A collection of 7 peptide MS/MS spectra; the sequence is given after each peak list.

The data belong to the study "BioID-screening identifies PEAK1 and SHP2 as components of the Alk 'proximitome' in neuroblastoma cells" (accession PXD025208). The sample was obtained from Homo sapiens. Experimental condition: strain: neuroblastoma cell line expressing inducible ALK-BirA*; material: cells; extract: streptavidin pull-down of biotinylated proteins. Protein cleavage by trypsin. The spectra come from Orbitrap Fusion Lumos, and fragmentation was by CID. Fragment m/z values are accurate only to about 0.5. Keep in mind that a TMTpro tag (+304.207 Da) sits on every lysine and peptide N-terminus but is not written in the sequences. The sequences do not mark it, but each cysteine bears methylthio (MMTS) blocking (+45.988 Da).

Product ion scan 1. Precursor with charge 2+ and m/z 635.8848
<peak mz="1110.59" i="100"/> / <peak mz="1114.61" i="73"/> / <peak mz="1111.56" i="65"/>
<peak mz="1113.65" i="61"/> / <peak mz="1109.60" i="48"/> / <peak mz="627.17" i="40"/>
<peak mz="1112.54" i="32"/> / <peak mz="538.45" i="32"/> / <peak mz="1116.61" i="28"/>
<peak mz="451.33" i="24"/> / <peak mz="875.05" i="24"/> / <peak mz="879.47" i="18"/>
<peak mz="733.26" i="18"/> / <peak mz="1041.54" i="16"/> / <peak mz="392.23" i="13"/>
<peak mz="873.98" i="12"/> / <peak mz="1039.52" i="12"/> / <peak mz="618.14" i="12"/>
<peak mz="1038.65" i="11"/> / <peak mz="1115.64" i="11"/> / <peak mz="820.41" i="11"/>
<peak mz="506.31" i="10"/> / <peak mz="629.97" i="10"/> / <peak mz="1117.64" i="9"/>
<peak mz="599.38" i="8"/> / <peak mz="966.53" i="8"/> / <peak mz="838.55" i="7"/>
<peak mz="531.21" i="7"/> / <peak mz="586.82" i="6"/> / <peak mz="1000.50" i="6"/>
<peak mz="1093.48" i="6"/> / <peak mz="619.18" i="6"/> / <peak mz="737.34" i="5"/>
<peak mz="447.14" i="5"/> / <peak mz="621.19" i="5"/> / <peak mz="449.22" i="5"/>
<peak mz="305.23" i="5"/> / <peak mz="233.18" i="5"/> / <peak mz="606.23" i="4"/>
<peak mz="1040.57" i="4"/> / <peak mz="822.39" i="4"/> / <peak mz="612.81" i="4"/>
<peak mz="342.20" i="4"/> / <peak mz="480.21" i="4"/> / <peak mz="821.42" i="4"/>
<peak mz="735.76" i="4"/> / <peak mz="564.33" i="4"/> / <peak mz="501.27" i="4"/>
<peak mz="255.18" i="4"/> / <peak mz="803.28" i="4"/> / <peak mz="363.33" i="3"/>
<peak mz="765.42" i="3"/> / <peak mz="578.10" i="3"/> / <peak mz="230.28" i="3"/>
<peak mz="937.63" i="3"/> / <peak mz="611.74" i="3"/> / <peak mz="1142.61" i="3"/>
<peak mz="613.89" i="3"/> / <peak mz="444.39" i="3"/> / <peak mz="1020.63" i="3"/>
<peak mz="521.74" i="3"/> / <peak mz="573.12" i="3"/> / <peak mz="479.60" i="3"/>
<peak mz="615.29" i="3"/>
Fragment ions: 392.23 b1 | 449.22 b2 | 451.33 y1 | 506.31 b3 | 538.45 y2 | 627.17 prec-H2O 2+ | 733.26 b5 | 765.42 y4 | 820.41 b6 | 821.42 b6 isotope | 879.47 y6
Leading candidate: SGGQVSK
Estimated confidence: highly likely
Mods: only the fixed ones
Measured neutral mass: 1269.755 Da

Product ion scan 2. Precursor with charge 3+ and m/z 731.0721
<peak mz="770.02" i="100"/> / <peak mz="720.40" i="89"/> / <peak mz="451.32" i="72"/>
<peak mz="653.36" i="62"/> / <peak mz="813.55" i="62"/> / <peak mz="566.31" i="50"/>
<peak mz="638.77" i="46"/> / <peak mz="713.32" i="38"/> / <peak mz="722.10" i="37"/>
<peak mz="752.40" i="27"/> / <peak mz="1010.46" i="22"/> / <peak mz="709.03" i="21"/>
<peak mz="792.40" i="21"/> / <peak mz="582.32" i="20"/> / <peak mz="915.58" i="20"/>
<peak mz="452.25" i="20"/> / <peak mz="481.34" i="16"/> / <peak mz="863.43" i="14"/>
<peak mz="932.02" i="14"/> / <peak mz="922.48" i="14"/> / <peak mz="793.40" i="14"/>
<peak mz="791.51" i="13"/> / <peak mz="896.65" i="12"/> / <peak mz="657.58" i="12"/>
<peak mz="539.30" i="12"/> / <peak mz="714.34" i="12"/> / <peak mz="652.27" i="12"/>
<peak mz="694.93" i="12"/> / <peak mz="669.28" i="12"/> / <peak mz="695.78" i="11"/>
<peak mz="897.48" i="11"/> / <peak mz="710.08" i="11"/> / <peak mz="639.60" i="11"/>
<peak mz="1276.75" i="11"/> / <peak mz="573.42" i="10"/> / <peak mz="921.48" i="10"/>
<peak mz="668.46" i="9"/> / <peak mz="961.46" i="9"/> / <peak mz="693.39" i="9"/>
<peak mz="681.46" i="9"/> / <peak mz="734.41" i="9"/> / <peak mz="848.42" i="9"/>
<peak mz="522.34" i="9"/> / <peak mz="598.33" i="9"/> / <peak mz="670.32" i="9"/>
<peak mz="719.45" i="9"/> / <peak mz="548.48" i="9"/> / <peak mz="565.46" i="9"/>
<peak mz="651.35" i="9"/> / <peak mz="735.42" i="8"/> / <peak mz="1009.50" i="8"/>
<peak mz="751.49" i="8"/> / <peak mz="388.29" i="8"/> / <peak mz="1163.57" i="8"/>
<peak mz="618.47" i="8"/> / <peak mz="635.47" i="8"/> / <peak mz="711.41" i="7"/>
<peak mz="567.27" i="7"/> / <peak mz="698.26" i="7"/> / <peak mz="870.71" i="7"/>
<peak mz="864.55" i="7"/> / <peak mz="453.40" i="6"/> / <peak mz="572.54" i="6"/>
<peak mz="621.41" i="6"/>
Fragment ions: 451.32 y1 | 452.25 y1 isotope | 566.31 y2 | 567.27 y2 isotope | 572.54 y7 2+ | 573.42 b8-H2O 2+ | 582.32 b8 2+ | 635.47 y3-H2O | 638.77 b9 2+ | 653.36 y3 | 711.41 b10-H2O 2+ | 719.45 b4 | 720.40 b10 2+ | 734.41 y4-H2O | 752.40 y4 | 770.02 b11 2+ | 813.55 b12 2+ | 848.42 b5 | 915.58 y5 | 961.46 b6 | 1163.57 b8 | 1276.75 b9
Leading candidate: AETLELSDLYVSDK
Estimated confidence: almost certain
Mods: only the fixed ones
Measured neutral mass: 2190.194 Da

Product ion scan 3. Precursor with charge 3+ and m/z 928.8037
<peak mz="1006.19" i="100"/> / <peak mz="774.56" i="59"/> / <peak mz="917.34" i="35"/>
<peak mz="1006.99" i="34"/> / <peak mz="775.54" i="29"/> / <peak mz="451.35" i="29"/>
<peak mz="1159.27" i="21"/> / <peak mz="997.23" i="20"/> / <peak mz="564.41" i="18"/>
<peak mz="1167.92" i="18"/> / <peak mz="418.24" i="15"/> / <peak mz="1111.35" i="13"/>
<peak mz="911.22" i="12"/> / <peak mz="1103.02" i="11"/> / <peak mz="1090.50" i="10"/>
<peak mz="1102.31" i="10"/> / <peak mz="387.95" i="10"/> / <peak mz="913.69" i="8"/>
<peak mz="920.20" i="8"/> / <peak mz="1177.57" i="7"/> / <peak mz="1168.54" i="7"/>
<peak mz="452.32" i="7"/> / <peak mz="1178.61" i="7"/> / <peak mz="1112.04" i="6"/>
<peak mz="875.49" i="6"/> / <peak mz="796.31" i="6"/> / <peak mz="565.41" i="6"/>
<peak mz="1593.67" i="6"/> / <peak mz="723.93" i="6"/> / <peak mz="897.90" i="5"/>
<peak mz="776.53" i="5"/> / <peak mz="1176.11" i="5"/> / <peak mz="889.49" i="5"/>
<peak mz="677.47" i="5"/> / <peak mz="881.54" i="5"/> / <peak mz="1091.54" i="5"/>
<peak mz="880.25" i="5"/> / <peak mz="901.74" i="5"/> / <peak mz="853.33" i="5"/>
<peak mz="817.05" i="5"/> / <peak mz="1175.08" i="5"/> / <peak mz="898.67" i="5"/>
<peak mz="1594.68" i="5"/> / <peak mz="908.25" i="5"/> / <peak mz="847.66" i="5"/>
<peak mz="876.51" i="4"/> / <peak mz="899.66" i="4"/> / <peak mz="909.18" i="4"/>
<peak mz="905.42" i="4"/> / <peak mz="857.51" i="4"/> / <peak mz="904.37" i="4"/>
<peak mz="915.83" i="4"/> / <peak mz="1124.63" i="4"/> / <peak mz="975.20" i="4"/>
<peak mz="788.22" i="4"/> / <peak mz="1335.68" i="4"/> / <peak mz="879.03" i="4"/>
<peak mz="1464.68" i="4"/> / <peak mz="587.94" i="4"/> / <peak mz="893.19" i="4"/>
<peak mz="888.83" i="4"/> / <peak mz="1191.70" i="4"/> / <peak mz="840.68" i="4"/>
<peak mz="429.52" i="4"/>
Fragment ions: 387.95 y4 2+ | 418.24 b1 | 451.35 y1 | 452.32 y1 isotope | 564.41 y2 | 565.41 y2 isotope | 677.47 y3 | 723.93 b11-H2O 2+ | 774.56 y4 | 775.54 y4 isotope | 857.51 y5-H2O | 875.49 y5 | 876.51 y5 isotope | 889.49 b14-H2O 2+ | 997.23 b16-H2O 2+ | 1006.19 b16 2+ | 1090.50 b7 | 1091.54 b7 isotope | 1102.31 b18-H2O 2+ | 1111.35 b18 2+ | 1167.92 b19 2+ | 1175.08 y19-H2O 2+ | 1177.57 b8 | 1178.61 b8 isotope | 1191.70 y8 | 1335.68 b10 | 1464.68 b11 | 1593.67 b12 | 1594.68 b12 isotope
Leading candidate: LPSDEDESGTEESDNTPLLK
Estimated confidence: almost certain
Mods: only the fixed ones
Measured neutral mass: 2783.389 Da

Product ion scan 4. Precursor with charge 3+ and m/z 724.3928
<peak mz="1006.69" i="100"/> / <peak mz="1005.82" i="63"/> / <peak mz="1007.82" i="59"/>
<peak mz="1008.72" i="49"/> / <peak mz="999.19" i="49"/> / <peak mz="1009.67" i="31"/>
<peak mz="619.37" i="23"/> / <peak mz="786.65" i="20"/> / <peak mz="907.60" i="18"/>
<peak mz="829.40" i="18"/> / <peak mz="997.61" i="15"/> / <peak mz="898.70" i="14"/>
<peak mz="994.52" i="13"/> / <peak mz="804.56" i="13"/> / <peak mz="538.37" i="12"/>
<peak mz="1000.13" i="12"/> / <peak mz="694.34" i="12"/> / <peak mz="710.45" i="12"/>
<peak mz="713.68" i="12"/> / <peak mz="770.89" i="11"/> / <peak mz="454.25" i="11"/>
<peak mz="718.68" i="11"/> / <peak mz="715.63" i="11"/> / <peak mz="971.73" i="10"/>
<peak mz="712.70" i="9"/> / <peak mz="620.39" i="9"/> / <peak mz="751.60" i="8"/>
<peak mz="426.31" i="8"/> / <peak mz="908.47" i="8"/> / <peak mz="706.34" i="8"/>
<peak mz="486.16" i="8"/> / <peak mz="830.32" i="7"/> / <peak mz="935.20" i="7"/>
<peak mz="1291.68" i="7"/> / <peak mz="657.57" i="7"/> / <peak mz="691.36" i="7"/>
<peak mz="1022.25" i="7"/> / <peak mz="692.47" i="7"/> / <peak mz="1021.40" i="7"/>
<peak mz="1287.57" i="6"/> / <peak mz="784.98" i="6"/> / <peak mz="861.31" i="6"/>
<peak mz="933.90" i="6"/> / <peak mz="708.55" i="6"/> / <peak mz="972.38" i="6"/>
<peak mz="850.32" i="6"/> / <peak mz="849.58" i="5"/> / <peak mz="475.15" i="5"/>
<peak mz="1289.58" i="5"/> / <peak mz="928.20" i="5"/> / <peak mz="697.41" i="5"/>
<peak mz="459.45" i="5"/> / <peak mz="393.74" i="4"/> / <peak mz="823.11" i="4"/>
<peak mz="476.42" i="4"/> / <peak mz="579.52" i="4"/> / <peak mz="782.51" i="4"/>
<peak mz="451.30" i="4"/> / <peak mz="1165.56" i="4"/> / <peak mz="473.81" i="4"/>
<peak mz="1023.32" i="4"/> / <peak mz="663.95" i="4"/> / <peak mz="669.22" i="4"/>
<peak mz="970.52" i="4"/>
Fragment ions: 426.31 y4 2+ | 475.15 b2 | 691.36 b4 | 718.68 prec-H2O 3+ | 804.56 b5 | 898.70 y13 2+ | 907.60 a6 | 999.19 b13 2+ | 1006.69 b7 | 1007.82 b7 isotope | 1165.56 y7
Leading candidate: AVESLMAANEEKDR
Estimated confidence: highly likely
Mods: only the fixed ones
Measured neutral mass: 2170.157 Da

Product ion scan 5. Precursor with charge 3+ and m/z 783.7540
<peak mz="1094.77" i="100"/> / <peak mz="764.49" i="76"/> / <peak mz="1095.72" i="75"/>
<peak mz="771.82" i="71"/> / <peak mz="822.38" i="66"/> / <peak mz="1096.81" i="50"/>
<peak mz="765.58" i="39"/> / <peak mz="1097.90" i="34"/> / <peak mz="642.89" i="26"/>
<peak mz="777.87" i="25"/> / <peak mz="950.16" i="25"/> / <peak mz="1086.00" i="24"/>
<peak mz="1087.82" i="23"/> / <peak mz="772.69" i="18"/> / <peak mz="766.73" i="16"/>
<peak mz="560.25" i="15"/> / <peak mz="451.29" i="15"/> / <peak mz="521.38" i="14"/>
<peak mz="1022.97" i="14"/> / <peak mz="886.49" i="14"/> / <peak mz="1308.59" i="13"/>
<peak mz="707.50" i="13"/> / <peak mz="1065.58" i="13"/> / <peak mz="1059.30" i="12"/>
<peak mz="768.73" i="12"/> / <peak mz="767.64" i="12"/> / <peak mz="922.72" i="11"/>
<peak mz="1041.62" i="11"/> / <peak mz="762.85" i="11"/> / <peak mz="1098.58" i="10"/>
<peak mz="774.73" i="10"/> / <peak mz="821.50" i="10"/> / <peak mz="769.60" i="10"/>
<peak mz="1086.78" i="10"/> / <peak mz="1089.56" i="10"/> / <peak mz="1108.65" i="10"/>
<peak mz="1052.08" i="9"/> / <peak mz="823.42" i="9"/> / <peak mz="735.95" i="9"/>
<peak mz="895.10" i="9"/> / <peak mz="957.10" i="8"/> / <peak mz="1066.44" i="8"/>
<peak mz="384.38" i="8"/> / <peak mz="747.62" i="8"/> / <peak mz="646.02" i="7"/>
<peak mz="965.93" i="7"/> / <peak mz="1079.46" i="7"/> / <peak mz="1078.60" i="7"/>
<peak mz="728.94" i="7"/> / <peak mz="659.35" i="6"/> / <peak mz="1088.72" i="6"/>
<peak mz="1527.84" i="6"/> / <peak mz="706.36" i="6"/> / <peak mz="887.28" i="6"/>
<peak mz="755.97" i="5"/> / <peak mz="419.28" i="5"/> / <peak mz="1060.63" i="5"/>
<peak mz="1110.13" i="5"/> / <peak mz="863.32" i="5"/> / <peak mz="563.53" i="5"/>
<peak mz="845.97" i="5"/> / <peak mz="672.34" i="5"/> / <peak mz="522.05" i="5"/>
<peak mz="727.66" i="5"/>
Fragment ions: 419.28 b1 | 451.29 y1 | 521.38 y4 2+ | 642.89 y7 2+ | 646.02 b11-H2O 2+ | 707.50 y8 2+ or b4 | 735.95 y9 2+ | 764.49 y10 2+ | 777.87 prec-H2O 3+ | 822.38 b5 | 823.42 b5 isotope | 922.72 y13 2+ | 950.16 b14 2+ | 957.10 y14-H2O 2+ | 965.93 y14 2+ | 1041.62 y4 | 1065.58 b8 | 1066.44 b8 isotope | 1308.59 b11 | 1527.84 y10
Leading candidate: NSNSDGGEGGEGTKK
Estimated confidence: almost certain
Mods: only the fixed ones
Measured neutral mass: 2348.240 Da

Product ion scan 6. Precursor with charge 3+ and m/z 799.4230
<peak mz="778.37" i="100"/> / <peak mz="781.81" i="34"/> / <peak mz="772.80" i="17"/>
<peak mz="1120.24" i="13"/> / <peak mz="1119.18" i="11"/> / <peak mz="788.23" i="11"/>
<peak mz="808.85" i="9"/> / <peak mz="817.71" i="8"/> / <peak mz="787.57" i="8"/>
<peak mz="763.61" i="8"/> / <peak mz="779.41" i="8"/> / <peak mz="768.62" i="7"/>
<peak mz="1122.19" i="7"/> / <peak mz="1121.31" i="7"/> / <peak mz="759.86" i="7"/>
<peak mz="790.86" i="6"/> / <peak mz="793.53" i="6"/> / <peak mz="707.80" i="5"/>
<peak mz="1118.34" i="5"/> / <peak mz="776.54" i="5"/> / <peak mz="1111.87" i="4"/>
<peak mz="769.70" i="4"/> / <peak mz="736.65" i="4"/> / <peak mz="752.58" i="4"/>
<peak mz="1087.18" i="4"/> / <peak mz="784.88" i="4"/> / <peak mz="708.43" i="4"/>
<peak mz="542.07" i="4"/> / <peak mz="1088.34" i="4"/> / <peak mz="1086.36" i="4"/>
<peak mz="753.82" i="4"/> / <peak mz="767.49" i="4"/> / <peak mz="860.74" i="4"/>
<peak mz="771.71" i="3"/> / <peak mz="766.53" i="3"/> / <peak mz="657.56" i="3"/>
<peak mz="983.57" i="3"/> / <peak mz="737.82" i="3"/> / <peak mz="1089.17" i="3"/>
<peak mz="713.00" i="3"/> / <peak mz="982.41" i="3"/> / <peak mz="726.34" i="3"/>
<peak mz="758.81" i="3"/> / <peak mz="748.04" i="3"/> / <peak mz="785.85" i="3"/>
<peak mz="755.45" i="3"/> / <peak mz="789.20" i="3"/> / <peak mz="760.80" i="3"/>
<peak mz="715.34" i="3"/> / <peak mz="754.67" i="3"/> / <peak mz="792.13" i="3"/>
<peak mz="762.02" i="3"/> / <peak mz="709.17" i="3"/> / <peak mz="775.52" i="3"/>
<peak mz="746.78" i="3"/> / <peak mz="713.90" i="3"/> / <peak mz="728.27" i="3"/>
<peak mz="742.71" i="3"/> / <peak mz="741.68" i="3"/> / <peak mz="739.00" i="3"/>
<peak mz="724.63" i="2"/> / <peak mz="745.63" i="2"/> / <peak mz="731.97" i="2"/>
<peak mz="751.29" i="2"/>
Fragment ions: 982.41 y8
Leading candidate: SKEESSGTPAHQM(ox)NLR
Estimated confidence: highly likely
Mods: oxidation on M13
Measured neutral mass: 2395.247 Da

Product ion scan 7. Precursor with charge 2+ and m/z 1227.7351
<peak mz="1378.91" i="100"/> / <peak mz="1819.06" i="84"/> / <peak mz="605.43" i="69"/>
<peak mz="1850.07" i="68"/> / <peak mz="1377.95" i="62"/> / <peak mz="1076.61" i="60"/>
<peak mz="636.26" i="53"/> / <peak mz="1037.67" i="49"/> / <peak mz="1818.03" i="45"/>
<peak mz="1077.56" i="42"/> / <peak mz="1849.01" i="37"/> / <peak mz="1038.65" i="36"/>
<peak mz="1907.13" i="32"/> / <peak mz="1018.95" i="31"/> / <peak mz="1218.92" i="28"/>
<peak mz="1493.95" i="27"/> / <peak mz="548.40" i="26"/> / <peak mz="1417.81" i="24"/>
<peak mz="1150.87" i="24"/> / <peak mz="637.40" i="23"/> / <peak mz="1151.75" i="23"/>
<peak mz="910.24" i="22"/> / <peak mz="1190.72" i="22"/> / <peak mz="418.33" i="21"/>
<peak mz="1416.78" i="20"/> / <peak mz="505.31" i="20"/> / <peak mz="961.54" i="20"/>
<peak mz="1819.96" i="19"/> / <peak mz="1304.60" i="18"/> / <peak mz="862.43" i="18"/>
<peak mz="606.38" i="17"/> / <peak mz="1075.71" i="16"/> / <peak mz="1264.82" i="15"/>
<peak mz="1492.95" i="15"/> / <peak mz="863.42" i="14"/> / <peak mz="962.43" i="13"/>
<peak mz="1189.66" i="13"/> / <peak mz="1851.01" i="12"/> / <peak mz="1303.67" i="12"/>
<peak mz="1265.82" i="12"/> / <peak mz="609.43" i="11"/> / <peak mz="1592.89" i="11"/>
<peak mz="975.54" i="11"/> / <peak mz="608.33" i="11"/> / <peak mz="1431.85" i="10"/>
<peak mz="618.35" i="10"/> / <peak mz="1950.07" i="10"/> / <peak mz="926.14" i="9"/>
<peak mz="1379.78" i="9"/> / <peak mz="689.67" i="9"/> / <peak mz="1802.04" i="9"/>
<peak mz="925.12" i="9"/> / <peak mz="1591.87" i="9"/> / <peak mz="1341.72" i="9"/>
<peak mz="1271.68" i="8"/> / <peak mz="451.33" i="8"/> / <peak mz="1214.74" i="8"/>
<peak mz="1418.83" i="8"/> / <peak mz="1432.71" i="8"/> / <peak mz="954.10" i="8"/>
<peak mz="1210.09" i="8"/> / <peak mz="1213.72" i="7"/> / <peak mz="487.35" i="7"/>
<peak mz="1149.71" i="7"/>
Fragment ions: 418.33 b1 | 451.33 y1 | 487.35 b2-H2O | 505.31 b2 | 548.40 y2 | 605.43 y3 | 606.38 y3 isotope | 608.33 a3 | 618.35 b3-H2O | 636.26 b3 | 637.40 b3 isotope | 689.67 y7 2+ | 862.43 b5 | 925.12 b11 2+ | 961.54 b6 | 962.43 b6 isotope | 1018.95 y13 2+ | 1037.67 y4 | 1038.65 y4 isotope | 1076.61 b7 | 1077.56 b7 isotope | 1150.87 y5 | 1189.66 b8 | 1264.82 y6 | 1265.82 y6 isotope | 1303.67 b9 | 1377.95 y7 | 1416.78 b10 | 1492.95 y8 | 1818.03 y11 | 1849.01 b11
Leading candidate: ISMPEVDLNLKGPK at M+1
Estimated confidence: highly likely
Mods: only the fixed ones
Measured neutral mass: 2453.456 Da (M+1 peak)